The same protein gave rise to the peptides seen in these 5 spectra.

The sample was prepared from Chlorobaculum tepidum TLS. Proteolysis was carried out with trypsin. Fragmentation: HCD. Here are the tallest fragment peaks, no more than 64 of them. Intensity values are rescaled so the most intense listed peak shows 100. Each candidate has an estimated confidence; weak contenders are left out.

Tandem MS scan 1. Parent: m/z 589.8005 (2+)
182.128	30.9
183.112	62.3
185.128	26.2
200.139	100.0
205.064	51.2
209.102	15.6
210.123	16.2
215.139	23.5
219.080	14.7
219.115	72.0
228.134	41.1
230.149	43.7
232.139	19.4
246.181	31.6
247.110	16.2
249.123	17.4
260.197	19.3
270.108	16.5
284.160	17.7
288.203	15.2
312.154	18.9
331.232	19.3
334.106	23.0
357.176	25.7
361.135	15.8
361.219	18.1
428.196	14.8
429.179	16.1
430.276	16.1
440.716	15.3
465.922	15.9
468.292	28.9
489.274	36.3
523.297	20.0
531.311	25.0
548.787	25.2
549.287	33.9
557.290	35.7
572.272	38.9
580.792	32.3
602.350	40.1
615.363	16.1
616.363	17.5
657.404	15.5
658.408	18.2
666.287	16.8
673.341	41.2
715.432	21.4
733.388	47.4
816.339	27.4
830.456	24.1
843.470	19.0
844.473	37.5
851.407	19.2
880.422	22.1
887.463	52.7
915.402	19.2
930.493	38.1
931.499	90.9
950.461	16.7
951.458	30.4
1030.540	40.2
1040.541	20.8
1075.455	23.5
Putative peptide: QVAM(+15.99)MAADVVK
Assignment confidence: 99%
Marked peaks: a2 200.139 | b2-H2O 210.123 | b2 228.134 | y2 246.181 | internal-AADV 357.176 | b4-H2O 428.196 | b4-NH3 429.179 | y8++ 440.716 | y5 531.311 | precursor-H2O++ 580.792 | y6 602.350 | y7 733.388 | b8-H2O 816.339 | y8 880.422 | y9-CH4SO 887.463 | b9-H2O 915.402 | y9 951.458

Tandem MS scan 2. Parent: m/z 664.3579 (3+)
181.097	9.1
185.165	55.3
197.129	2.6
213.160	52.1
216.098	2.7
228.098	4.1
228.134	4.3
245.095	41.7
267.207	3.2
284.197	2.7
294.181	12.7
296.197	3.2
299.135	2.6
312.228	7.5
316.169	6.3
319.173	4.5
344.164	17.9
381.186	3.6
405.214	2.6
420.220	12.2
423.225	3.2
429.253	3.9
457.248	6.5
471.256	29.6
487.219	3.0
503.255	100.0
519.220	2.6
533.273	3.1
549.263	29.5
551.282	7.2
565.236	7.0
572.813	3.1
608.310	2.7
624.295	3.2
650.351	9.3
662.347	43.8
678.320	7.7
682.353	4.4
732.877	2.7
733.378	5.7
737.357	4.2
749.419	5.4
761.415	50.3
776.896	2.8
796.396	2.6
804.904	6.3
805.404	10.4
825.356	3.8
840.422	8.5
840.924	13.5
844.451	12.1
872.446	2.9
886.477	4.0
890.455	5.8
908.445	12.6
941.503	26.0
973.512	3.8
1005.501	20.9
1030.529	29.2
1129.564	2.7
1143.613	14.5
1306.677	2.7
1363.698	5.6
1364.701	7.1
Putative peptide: VLVAGSTGYIGSHVVQEFK
Assignment confidence: 99%
Marked peaks: a2 185.165 | b2 213.160 | internal-AGS 216.098 | internal-VAG 228.134 | internal-LVA 284.197 | y2 294.181 | b3 312.228 | internal-GSHV 381.186 | y3-H2O 405.214 | y3 423.225 | y4-H2O 533.273 | y4 551.282 | y5 650.351 | y12++ 682.353 | y13++ 732.877 | y6 749.419 | y15-NH3++ 796.396 | y15++ 804.904 | y15++ iso1 805.404 | y16++ 840.422 | y16++ iso1 840.924 | y7 886.477 | y8 973.512 | y9 1030.529 | y10 1143.613 | y11 1306.677 | y12 1363.698 | y12 iso1 1364.701

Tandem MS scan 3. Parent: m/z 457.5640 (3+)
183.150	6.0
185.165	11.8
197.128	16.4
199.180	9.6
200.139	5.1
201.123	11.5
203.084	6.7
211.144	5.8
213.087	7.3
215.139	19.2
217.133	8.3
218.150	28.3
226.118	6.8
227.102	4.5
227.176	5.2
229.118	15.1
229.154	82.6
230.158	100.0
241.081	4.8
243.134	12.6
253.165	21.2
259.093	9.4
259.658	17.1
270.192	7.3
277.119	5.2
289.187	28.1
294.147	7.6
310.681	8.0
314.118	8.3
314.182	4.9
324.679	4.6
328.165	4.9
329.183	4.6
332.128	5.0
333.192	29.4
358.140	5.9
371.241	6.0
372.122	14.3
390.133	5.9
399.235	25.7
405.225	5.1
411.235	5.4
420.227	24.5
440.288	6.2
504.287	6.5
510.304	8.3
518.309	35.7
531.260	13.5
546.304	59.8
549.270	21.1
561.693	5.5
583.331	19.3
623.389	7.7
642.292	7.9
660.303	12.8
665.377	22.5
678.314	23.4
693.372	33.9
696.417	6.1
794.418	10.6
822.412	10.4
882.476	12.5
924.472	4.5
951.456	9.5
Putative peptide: LREFFEEMAAK
Assignment confidence: 99%
Marked peaks: y2-H2O 200.139 | y2-NH3 201.123 | y2 218.150 | b2-NH3 253.165 | b2 270.192 | y3 289.187 | internal-EMA-H2O 314.118 | internal-EMA 332.128 | a3 371.241 | internal-EEM-H2O 372.122 | internal-EEM 390.133 | b3 399.235 | y4 420.227 | a4 518.309 | y5-H2O 531.260 | b4 546.304 | y5 549.270 | y6-H2O 660.303 | a5 665.377 | y6 678.314 | b5 693.372 | a6 794.418 | b6 822.412 | b7 951.456

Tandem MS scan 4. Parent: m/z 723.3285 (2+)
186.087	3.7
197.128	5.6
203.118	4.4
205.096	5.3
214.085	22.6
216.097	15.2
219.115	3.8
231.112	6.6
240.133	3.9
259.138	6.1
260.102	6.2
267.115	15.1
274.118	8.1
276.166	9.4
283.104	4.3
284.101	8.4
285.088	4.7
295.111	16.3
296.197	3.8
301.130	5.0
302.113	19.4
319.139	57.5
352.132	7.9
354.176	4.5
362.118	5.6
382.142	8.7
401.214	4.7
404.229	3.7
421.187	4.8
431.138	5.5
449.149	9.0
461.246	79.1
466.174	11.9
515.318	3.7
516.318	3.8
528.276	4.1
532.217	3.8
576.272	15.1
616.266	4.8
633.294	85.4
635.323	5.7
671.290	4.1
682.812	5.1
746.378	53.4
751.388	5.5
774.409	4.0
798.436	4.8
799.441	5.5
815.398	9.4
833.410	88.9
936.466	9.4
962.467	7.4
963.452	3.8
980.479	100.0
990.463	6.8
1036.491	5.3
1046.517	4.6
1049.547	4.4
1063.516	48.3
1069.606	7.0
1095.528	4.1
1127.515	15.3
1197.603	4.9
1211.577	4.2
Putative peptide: NGFM(+15.99)FSLGDGQTR
Assignment confidence: 99%
Marked peaks: internal-GQ 186.087 | internal-GF 205.096 | y2-NH3 259.138 | internal-FM(+15.99)-CO 267.115 | y2 276.166 | internal-FM(+15.99) 295.111 | b3-H2O 301.130 | b3-NH3 302.113 | b3 319.139 | internal-GFM(+15.99) 352.132 | internal-M(+15.99)FS 382.142 | y3 404.229 | b4-NH3 449.149 | y4 461.246 | b4 466.174 | y5 576.272 | y6-NH3 616.266 | y6 633.294 | y7 746.378 | y8-H2O 815.398 | y8 833.410 | y9-H2O 962.467 | y9-NH3 963.452 | y9 980.479 | y10-CH4SO 1063.516 | y10 1127.515

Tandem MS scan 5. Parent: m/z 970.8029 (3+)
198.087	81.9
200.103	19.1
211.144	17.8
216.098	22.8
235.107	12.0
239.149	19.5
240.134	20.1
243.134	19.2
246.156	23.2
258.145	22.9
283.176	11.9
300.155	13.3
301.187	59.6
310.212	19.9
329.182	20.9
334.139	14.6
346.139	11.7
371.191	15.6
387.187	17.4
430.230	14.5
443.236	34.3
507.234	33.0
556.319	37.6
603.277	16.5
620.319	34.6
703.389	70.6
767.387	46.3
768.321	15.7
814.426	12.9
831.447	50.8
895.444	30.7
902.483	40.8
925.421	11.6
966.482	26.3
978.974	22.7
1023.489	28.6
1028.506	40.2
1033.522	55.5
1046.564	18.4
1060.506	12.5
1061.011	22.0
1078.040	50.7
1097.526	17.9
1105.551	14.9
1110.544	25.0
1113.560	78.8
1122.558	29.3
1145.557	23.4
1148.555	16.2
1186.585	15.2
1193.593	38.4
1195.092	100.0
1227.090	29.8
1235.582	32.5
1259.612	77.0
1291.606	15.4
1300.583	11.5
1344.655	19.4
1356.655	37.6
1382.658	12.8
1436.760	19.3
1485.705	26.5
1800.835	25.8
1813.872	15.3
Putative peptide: ASGLEYAVVRPTGYFSDMAQFLNM(+15.99)AR
Assignment confidence: 99%
Marked peaks: b3-H2O 198.087 | b3 216.098 | internal-SGL-H2O 240.134 | y2 246.156 | internal-SGL 258.145 | internal-GLE 300.155 | a4 301.187 | b4 329.182 | internal-SGLE 387.187 | y4-CH4SO 443.236 | y4 507.234 | y5-CH4SO 556.319 | b6-H2O 603.277 | y5 620.319 | y6-CH4SO 703.389 | y6 767.387 | y7-CH4SO 831.447 | y7 895.444 | y8-CH4SO 902.483 | y8 966.482 | y18-CH4SO++ 1028.506 | y9-CH4SO 1033.522 | b10 1046.564 | y18++ 1060.506 | y18++ iso1 1061.011 | y9 1097.526 | y20-CH4SO++ 1113.560 | y20++ 1145.557 | y10-CH4SO 1148.555 | y21-CH4SO++ 1195.092 | y21++ 1227.090 | y11-CH4SO 1235.582 | b23++ 1259.612 | y22++ 1291.606 | y12-CH4SO 1382.658 | y16-CH4SO 1800.835 | b17 1813.872

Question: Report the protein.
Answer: Divinyl chlorophyllide a 8-vinyl-reductase, chloroplastic (CT0995, Q8KDQ0).

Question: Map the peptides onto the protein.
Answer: VLVAGSTGYIGSHVVQEFK (4-22), ASGLEYAVVRPTGYFSDMAQFLNMAR (144-169), NGFMFSLGDGQTR (170-182), QVAMMAADVVK (218-228), LREFFEEMAAK (280-290).

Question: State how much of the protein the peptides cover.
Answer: They account for 80 of the protein's 292 residues (27%).